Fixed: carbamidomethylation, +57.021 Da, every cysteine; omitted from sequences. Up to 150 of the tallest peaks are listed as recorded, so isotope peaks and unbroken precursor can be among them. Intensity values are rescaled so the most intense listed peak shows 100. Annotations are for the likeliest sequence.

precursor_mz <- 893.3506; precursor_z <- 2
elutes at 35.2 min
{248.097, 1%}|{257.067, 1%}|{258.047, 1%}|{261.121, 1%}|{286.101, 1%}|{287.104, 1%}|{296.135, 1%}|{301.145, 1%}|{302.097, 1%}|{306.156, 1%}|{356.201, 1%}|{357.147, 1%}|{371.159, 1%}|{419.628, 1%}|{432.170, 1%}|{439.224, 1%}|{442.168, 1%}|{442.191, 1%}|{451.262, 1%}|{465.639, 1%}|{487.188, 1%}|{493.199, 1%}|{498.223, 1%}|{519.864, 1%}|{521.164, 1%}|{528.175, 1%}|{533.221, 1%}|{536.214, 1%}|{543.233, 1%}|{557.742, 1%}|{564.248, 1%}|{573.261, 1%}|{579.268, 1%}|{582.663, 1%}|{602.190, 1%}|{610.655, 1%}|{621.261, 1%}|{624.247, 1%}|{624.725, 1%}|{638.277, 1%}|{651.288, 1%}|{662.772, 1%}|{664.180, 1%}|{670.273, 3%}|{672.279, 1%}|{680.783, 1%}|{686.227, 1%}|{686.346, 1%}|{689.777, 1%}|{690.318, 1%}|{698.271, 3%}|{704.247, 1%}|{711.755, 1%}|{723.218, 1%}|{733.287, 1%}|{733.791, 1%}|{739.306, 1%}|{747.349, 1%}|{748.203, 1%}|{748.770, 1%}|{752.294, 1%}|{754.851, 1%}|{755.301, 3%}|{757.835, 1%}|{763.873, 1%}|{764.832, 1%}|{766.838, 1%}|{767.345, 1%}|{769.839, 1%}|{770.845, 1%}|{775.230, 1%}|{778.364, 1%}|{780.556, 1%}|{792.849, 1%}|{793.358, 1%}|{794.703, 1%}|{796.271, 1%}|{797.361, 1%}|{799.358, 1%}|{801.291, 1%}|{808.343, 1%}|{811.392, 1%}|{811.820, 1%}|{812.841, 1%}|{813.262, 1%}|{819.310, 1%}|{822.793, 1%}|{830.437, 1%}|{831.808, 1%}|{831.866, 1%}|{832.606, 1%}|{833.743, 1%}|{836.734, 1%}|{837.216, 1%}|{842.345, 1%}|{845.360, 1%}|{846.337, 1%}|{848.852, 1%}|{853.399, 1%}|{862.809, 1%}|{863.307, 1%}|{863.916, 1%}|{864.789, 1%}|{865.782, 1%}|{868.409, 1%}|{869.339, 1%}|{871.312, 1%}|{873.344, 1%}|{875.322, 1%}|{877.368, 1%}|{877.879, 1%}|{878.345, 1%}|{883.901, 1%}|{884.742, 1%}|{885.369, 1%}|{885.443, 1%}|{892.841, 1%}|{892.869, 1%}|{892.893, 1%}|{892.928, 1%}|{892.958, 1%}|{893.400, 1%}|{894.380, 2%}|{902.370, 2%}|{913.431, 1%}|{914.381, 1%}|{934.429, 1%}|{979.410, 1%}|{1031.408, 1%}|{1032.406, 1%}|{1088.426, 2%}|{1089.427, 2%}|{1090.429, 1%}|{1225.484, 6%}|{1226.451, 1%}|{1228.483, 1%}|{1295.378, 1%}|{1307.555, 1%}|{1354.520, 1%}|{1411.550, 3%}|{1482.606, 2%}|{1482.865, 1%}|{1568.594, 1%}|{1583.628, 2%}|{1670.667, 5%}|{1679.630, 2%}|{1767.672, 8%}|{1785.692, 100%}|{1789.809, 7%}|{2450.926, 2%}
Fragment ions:
306.156	y2 +MR
579.268	y4 +WS
739.306	y5 +C
902.370	y6 +Y
1031.408	y7 +E
1088.426	y8 +G
1225.484	y9 +H
1354.520	y10 +E
1411.550	y11 +G
1482.606	y12 +A
1583.628	y13 +T
1670.667	y14 +S
432.170	b5
698.271	b7 +EH
755.301	b8 +G
536.214	y8-NH3++
733.287	y12-NH3++
286.101	b3-H2O
357.147	b4-H2O
1785.692	p
733.791	y12-NH3++ M+1
1089.427	y8 M+1
1090.429	y8 M+2
Putative peptide: DSTAGEHGEYCWSMR (confidence 99%)
Modified residues: only the fixed ones; Elemental formula: C73H104N22O27S2; Theoretical neutral mass: 1784.6883 Da; Precursor error: -0.9 ppm; Cleavages seen: 12 of 14; Protein: Secreted protein (LOC123726114, A0ABM3CPU3); Location: 75-89

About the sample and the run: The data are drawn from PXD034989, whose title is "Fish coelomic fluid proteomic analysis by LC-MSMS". Peptides were generated by digestion with trypsin. Run on timsTOF Pro.